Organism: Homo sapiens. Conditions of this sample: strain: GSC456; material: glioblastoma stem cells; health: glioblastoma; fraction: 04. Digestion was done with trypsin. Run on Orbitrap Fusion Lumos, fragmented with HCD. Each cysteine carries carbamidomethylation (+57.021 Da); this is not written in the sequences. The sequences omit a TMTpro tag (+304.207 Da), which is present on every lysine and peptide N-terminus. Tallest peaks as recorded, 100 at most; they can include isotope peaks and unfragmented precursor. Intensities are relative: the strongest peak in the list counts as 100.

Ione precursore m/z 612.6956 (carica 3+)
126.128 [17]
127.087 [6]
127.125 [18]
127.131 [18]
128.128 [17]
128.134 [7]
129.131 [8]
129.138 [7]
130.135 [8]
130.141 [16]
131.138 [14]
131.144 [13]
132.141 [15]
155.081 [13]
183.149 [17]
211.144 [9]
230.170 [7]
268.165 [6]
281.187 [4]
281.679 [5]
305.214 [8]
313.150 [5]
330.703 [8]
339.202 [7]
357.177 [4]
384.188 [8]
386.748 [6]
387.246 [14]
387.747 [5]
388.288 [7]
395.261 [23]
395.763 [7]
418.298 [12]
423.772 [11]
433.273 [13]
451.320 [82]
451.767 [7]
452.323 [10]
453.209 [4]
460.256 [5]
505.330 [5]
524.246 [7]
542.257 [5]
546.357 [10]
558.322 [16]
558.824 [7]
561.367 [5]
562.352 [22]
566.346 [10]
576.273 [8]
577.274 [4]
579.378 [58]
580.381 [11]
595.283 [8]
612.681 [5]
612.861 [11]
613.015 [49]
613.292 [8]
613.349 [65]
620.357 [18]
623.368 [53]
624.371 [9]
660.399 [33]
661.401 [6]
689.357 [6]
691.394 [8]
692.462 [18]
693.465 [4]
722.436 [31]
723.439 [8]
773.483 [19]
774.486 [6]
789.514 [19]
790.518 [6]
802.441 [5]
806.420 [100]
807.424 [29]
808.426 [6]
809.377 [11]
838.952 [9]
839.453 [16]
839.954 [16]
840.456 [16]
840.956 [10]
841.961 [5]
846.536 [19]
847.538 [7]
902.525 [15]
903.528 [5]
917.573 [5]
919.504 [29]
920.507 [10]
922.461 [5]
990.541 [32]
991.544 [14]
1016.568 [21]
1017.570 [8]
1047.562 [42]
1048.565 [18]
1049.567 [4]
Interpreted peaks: 451.32 (y(1) +K), 579.38 (y(2) +Q), 692.46 (y(3) +L), 789.51 (y(4) +P), 395.26 (y(4)++), 846.54 (y(5) +G), 423.77 (y(5)++), 917.57 (y(6) +A), 418.30 (b(1) +L), 505.33 (b(2) +S), 620.36 (b(3) +D), 691.39 (b(4) +A), 806.42 (b(5) +D), 919.50 (b(6) +L), 990.54 (b(7) +A), 1047.56 (b(8) +G), 561.37 (y(2)-H2O), 562.35 (y(2)-NH3), 281.68 (y(2)-NH3++), 386.75 (y(4)-NH3++), 127.09 (GP-CO internal), 155.08 (GP internal), 183.15 (PL-CO internal), 211.14 (PL internal), 268.17 (GPL internal), 339.20 (PLQ internal), 357.18 (DLAG internal), 305.21 (cleaved tag), 126.13 (tag reporter), 127.13 (tag reporter), 127.13 (tag reporter), 128.13 (tag reporter), 128.13 (tag reporter), 129.13 (tag reporter), 129.14 (tag reporter), 130.14 (tag reporter), 130.14 (tag reporter), 131.14 (tag reporter), 131.14 (tag reporter), 132.14 (tag reporter), 395.76 (y(4)++ isotope), 452.32 (y(1) isotope), 580.38 (y(2) isotope), 693.47 (y(3) isotope), 790.52 (y(4) isotope), 807.42 (b(5) isotope), 808.43 (b(5) 2nd isotope), 847.54 (y(5) isotope), 920.51 (b(6) isotope), 991.54 (b(7) isotope), 1048.57 (b(8) isotope), 1049.57 (b(8) 2nd isotope)
Assignment: LSDADLAGPLQK
Posterior probability: 99%
Mods: only the fixed ones | Theoretical neutral mass: 1835.0650 Da | Cleavages seen: 11 of 11 | From protein: Condensin complex subunit 1 (NCAPD2, Q15021) | Position in protein: 441-452 | Observed mass: 1835.065 Da | Order not shown by the fragments: none